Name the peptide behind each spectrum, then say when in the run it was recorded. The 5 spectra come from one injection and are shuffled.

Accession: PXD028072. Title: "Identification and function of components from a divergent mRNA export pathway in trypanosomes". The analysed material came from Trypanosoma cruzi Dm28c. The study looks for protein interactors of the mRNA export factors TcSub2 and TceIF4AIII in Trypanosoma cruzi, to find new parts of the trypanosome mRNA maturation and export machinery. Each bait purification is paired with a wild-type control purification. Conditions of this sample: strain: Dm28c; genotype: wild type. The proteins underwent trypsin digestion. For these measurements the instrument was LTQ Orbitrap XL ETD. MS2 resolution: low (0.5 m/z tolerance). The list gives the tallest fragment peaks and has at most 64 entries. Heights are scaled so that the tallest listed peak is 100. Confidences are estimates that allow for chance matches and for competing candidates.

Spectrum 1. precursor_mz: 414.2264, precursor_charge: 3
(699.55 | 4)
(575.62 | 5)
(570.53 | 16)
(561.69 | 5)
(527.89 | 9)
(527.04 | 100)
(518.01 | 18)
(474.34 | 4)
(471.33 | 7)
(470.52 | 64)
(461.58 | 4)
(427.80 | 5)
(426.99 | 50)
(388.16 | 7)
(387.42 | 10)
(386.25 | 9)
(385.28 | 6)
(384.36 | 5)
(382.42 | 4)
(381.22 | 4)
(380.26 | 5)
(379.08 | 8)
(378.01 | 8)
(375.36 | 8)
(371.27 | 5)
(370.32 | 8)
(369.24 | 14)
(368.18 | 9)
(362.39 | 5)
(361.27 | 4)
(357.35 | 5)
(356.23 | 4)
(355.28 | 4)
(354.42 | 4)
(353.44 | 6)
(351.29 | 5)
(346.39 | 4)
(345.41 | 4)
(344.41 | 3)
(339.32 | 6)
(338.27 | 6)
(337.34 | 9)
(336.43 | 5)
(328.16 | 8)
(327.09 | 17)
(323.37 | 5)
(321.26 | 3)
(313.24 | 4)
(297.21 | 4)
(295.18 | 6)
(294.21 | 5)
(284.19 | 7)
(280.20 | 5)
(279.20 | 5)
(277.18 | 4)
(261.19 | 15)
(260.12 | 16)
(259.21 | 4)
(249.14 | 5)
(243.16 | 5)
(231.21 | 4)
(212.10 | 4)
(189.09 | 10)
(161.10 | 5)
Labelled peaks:
426.99,y8(2+)
470.52,y9(2+) +S
527.04,y10(2+) +L
570.53,y11(2+) +S
189.09,b2 +TS
369.24,y7-H2O(2+)
518.01,y10-H2O(2+)
161.10,a2
375.36,y3 or b8-H2O(2+)
Likeliest peptide: TSLSPGSHVVTR
Confidence: confident
Recorded at 23.7 min

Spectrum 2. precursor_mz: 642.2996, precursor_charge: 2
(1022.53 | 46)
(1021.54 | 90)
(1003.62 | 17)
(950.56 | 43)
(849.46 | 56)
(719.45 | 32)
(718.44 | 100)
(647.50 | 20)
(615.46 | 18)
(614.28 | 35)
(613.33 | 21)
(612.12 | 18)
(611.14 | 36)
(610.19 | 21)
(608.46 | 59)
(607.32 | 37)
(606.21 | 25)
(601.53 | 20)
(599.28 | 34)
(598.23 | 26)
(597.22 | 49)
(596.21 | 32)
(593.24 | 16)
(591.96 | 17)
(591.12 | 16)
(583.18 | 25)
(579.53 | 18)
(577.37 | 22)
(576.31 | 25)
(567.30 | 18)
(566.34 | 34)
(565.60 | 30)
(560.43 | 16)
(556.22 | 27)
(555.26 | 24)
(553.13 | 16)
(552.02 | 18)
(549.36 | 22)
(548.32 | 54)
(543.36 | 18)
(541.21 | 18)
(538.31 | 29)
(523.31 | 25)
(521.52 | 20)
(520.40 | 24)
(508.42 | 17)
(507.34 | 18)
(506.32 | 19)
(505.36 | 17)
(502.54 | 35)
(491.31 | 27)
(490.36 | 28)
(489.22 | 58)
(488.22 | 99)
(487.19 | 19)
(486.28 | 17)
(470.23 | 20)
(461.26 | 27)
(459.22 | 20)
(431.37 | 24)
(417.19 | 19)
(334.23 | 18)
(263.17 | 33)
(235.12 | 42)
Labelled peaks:
461.26,y5
576.31,y6 +D
647.50,y7 +A
718.44,y8 +A
849.46,y9 +M
950.56,y10 +T
1021.54,y11 +A
263.17,b2 +YV
334.23,b3 +A
566.34,b5 +TM
417.19,b4-H2O
548.32,b5-H2O
235.12,a2
538.31,a5
549.36,b5-H2O isotope
719.45,y8 isotope
1022.53,y11 isotope
Likeliest peptide: YVATMAADGGEAK
Confidence: confident
Recorded at 28.3 min

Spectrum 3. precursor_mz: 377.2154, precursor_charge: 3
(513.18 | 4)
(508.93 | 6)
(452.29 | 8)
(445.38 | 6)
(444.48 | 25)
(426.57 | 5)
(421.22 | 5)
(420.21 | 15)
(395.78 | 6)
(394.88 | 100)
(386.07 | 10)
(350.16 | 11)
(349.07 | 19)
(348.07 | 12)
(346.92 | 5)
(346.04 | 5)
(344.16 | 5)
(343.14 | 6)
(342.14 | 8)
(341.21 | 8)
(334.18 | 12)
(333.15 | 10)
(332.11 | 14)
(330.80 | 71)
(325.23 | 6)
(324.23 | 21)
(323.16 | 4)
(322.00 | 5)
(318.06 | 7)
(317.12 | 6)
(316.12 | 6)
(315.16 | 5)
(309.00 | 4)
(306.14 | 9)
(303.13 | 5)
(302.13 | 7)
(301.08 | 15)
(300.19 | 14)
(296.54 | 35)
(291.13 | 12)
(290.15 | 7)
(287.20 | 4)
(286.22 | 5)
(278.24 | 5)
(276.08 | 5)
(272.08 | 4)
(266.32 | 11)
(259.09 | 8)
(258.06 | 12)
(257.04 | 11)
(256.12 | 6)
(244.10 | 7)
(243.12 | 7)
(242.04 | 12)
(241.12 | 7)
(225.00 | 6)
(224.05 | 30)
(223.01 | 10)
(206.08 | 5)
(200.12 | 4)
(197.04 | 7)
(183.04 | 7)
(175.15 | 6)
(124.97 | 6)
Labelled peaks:
175.15,y1 +R
266.32,y4(2+) +SLR
330.80,y5(2+) +E
394.88,y6(2+) +Q
296.54,y7(3+) +V
342.14,b3 +ELV
300.19,b5(2+) +QE
324.23,b3-H2O
444.48,y7(2+) or y3
Likeliest peptide: ELVQESLRR
Confidence: confident
Recorded at 26.6 min

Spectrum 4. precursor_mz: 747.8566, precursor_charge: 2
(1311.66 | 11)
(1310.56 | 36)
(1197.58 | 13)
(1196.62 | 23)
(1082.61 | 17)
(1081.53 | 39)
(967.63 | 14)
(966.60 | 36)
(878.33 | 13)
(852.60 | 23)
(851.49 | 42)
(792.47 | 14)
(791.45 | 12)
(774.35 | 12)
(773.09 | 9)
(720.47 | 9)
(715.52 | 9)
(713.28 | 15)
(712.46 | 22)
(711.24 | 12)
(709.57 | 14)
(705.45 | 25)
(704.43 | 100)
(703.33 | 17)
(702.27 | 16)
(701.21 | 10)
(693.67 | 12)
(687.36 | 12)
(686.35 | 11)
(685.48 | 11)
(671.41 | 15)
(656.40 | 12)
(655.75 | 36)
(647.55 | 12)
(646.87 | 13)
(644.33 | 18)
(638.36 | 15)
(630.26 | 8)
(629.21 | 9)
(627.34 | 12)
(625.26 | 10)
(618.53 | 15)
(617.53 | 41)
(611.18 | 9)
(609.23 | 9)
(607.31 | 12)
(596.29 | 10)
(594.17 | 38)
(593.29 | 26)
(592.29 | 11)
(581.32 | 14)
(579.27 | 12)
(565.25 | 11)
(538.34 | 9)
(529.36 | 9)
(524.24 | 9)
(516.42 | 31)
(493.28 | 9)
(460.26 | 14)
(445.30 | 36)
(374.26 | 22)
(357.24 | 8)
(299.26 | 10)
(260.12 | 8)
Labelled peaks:
260.12,y2 +LK
374.26,y3 +N
445.30,y4 +A
516.42,y5 +A
617.53,y6 +T
704.43,y7 +S
851.49,y8 +F
966.60,y9 +D
1081.53,y10 +D
1196.62,y11 +D
1310.56,y12 +N
655.75,y12(2+)
712.46,y13(2+) +L
299.26,b3 +ALN
529.36,b5 +DD
644.33,b6 +D
791.45,b7 +F
878.33,b8 +S
357.24,y3-NH3
687.36,y7-NH3
627.34,b6-NH3
774.35,b7-NH3
618.53,y6 isotope
705.45,y7 isotope
852.60,y8 isotope
967.63,y9 isotope
1082.61,y10 isotope
1197.58,y11 isotope
1311.66,y12 isotope
Likeliest peptide: ALNDDDFSTAANLK
Confidence: confident
Recorded at 43.6 min

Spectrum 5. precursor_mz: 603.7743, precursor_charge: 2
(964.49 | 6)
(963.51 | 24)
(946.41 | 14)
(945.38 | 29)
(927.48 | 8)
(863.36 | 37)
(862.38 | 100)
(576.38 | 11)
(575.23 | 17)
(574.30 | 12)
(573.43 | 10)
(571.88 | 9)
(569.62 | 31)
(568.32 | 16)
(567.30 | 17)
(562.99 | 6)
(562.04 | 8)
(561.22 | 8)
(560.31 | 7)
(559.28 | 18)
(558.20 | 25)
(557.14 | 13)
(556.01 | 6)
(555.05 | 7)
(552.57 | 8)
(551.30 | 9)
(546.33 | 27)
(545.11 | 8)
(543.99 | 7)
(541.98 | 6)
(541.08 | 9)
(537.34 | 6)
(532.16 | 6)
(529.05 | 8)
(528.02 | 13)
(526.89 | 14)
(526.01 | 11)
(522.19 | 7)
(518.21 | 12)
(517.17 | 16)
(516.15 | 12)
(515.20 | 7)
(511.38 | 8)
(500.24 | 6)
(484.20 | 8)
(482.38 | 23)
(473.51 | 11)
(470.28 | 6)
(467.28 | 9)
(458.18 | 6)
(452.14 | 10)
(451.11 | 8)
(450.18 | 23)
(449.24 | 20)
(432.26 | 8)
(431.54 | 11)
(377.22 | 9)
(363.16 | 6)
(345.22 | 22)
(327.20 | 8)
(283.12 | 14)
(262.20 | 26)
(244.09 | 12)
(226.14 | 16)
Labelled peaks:
262.20,y2 +SR
377.22,y3 +D
862.38,y7
963.51,y8 +T
482.38,y8(2+)
546.33,y9(2+) +K
244.09,b2 +DK
345.22,b3 +T
945.38,b8
537.34,y9-H2O(2+)
226.14,b2-H2O
327.20,b3-H2O
927.48,b8-H2O
574.30,a5
863.36,y7 isotope
964.49,y8 isotope
Likeliest peptide: DKTPC(cam)LDDSR
Confidence: confident
Recorded at 21.6 min